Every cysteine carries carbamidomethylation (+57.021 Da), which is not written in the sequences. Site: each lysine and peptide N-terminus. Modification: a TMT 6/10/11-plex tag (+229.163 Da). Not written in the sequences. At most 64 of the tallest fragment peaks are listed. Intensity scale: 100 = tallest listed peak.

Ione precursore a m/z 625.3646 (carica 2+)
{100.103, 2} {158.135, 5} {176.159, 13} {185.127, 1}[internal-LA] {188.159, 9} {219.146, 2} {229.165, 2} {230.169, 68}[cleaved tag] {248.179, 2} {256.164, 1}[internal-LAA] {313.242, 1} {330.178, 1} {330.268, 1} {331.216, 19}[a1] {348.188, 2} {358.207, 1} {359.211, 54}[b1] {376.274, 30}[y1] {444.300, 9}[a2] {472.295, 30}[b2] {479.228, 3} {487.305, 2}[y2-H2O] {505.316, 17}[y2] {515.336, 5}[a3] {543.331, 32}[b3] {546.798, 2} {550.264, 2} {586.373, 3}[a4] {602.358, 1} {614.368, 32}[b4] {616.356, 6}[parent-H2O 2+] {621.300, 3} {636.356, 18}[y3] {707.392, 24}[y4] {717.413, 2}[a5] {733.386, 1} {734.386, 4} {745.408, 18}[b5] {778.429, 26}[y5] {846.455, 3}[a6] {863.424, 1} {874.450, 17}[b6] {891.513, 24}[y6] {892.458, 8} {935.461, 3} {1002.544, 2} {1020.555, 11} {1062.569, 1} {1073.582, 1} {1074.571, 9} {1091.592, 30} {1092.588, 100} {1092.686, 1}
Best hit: ELAAMEK [99%]
Theoretical neutral mass: 1248.7154 Da | Explained intensity: 66% | Protein: Tropomyosin (NEMVEDRAFT_v1g210012, A7SC63) | Residues: 28-34 | Organism: Nematostella vectensis

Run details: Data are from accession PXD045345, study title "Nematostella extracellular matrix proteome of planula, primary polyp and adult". The biological source of the sample is Nematostella vectensis. The sample: material: decellularized mesoglea (extracellular matrix). enzyme=trypsin. Instrument used: Q Exactive.